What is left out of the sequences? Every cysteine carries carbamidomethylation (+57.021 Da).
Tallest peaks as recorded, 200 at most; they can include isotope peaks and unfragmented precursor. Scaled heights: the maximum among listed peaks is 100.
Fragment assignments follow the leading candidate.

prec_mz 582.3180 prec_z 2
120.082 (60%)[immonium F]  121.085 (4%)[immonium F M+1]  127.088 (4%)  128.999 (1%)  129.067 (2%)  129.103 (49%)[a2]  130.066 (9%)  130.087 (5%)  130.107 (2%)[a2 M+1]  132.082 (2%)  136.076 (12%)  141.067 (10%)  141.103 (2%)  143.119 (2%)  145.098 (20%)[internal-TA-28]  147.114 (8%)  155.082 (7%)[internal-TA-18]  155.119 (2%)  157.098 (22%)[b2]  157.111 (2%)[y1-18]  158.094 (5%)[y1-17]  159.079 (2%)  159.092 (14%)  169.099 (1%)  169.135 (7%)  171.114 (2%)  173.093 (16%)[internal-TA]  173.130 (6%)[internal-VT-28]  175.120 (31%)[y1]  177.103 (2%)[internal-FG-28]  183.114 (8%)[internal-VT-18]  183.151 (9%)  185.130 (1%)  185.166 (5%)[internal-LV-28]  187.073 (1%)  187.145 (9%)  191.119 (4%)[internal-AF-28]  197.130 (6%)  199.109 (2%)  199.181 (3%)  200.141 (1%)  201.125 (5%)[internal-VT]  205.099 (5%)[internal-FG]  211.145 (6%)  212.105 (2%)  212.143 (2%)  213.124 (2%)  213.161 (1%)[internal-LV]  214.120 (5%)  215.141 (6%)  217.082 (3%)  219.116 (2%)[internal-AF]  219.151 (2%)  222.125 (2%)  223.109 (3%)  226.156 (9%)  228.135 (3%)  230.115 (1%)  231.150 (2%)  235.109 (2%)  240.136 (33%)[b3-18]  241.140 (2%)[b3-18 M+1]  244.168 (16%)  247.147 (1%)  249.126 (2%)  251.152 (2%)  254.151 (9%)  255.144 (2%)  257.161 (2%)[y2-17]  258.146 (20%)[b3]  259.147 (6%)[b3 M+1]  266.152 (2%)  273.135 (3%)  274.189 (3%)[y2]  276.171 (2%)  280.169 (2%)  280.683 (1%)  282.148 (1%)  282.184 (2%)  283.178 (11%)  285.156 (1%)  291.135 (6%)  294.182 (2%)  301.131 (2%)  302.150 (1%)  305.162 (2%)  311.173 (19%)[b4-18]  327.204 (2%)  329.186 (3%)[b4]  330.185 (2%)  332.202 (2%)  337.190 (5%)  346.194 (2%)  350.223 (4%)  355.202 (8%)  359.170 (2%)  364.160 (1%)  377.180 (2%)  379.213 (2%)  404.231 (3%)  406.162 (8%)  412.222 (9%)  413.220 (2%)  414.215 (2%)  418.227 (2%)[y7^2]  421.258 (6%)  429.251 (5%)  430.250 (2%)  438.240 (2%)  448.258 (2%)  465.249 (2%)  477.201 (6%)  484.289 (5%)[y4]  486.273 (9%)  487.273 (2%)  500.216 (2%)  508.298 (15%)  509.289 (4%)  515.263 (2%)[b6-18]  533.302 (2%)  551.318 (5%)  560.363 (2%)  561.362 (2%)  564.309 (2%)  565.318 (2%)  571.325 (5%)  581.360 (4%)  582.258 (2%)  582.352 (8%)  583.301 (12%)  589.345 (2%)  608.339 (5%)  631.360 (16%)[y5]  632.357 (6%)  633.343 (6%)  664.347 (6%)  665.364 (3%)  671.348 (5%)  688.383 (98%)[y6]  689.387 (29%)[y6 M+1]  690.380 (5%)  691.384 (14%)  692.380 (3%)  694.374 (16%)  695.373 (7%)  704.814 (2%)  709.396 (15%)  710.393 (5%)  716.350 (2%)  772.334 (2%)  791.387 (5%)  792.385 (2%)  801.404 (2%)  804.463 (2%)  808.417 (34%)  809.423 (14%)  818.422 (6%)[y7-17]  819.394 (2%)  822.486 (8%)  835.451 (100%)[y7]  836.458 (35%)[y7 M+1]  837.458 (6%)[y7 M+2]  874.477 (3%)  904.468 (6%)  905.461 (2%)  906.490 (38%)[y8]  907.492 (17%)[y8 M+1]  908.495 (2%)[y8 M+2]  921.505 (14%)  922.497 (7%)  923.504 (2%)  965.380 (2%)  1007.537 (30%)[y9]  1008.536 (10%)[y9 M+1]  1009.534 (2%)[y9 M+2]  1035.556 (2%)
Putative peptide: GVTAFGFD(-h2o)LVR 90%
Modifications: dehydration on D8
Calculated monoisotopic mass: 1162.6135 Da
Precursor error: +6.8 ppm
Explained intensity: 55%
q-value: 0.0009
Measured neutral mass: 1162.621 Da

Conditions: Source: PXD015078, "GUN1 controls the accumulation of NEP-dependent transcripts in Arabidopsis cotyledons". Sample origin: Arabidopsis thaliana. The sample: strain: Col-0; genotype: wild type; material: seedlings (cotyledons); treatment: lincomycin; time: 6 days after sowing; extract: soluble protein fraction. Enzymatic digestion was performed using trypsin. The peptides were measured on Q Exactive.